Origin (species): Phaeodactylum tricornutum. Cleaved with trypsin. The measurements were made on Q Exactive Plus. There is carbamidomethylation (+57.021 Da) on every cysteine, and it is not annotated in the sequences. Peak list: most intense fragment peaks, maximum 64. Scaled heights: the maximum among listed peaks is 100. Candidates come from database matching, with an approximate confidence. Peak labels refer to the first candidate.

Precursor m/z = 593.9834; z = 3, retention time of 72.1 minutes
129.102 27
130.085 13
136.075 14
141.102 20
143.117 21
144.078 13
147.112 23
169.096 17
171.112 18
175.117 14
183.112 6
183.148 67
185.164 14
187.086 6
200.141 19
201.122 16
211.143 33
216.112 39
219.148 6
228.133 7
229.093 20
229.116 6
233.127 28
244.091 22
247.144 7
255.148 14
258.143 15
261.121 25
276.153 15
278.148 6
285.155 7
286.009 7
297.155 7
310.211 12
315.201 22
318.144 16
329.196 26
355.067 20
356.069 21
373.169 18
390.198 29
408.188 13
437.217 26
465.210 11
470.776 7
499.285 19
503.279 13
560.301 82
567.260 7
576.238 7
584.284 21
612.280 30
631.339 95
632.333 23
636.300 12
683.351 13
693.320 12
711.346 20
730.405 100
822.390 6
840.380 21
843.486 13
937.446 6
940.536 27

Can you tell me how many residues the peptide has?
16 residues in total.

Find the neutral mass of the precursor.
1778.928 Da, calculated as (m/z − 1.00728) × 3.

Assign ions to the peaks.
147.112 -> y1, 276.153 -> y2, 390.198 -> y3, 503.279 -> y4, 560.301 -> y5, 631.339 -> y6, 730.405 -> y7, 843.486 -> y8, 940.536 -> y9, 470.776 -> y9^2+, 465.210 -> b4, 612.280 -> b5, 711.346 -> b6, 840.380 -> b7, 937.446 -> b8, 129.102 -> y1-18, 130.085 -> y1-17, 258.143 -> y2-18, 373.169 -> y3-17, 187.086 -> b2-18, 822.390 -> b7-18, 437.217 -> a4, 584.284 -> a5, 683.351 -> a6, 143.117 -> int. VA-28, 171.112 -> int. VA, 183.148 -> int. PI-28, 201.122 -> int. VE-28, 211.143 -> int. PI, 219.148 -> int. FV-28, 228.133 -> int. LN, 229.116 -> int. VE, 233.127 -> int. PY-28, 244.091 -> int. NE, 247.144 -> int. FV, 261.121 -> int. PY, 285.155 -> int. GLN, 310.211 -> int. PIV, 318.144 -> int. GPY, 408.188 -> int. PYF, 636.300 -> int. PYFVE, 136.075 -> imm. Y

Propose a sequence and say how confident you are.
FGPYFVEPIVAGLNEK
Assignment confidence: 99%
Close rivals: none found

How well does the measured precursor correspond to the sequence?
Error in ppm: +2.3 (calculated m/z 593.9821).

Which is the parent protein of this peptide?
Proteasome subunit beta (PHATRDRAFT_30003, B7G8Z3), residues 100 to 115.